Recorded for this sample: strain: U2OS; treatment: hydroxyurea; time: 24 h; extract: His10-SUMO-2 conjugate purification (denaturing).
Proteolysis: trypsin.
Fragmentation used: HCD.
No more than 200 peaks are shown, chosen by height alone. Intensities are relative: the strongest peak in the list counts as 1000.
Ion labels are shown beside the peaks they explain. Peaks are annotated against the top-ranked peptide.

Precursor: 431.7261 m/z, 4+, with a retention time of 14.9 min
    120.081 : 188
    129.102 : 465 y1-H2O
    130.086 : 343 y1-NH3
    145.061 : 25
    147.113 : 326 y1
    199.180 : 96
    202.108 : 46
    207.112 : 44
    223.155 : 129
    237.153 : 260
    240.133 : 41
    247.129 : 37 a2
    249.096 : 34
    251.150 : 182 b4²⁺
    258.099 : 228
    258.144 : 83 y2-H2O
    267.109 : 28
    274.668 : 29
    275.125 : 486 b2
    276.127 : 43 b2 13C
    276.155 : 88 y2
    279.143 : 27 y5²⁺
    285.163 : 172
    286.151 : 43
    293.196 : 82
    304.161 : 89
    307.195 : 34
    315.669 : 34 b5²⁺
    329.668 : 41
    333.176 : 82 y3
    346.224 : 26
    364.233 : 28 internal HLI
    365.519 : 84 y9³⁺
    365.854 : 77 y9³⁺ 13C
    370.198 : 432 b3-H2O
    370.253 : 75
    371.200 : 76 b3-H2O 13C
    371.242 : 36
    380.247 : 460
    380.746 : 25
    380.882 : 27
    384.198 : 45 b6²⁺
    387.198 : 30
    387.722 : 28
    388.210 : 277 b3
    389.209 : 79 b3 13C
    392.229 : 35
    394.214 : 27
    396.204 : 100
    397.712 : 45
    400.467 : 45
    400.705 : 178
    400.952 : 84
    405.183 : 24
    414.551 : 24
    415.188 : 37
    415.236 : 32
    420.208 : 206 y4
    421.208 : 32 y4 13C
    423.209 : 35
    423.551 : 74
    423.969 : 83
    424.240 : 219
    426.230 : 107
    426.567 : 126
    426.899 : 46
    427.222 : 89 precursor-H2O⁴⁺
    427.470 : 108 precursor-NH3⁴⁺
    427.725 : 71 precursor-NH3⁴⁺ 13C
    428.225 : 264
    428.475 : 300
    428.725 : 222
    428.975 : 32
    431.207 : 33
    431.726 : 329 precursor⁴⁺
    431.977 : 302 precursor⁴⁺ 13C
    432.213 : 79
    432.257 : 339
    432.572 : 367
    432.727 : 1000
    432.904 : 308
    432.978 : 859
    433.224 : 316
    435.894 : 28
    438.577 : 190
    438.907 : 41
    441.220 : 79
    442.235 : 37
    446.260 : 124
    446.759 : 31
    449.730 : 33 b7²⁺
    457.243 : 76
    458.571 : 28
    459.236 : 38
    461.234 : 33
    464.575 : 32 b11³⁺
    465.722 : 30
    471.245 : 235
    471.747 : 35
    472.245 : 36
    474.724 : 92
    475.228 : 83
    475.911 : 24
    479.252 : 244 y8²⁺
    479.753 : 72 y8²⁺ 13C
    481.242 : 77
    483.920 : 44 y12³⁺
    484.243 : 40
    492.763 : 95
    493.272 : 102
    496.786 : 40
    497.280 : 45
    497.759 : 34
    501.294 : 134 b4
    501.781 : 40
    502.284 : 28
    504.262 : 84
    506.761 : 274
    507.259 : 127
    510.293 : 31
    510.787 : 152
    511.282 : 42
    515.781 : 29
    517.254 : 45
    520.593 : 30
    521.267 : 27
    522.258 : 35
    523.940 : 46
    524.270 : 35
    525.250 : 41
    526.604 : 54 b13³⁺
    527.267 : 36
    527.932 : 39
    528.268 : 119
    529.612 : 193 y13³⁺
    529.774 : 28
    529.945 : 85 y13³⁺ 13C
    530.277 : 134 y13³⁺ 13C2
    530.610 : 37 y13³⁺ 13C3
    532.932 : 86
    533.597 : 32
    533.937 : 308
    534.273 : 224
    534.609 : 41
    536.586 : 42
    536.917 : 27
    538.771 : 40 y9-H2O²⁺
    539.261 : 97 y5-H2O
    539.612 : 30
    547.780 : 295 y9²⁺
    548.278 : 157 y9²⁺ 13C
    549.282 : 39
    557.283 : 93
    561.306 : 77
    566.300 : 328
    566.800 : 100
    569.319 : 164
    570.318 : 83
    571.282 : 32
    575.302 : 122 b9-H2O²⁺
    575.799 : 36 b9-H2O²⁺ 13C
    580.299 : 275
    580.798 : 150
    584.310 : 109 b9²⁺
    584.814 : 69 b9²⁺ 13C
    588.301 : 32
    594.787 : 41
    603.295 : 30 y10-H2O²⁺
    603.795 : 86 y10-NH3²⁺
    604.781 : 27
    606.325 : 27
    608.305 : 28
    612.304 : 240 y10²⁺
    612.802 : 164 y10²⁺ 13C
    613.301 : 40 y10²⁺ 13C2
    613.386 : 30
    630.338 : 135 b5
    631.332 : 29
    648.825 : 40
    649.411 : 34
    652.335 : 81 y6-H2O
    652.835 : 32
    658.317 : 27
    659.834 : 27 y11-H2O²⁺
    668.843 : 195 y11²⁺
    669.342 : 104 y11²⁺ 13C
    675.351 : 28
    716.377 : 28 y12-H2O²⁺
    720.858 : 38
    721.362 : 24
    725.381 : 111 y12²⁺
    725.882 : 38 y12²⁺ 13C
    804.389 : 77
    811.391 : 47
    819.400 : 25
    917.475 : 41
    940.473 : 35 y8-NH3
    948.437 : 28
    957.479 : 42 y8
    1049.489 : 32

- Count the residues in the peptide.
  It has 14 residues.

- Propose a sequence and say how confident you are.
  HHLIEHMRLHSGEK [firm, 99%]

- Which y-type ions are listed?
  y1, y2, y3, y4, y5, y8, y9, y10, y11, y12 and y13.

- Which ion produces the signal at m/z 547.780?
  The ion at m/z 547.780 is y9²⁺, corresponding to the last 9 residues (HMRLHSGEK), charge 2+.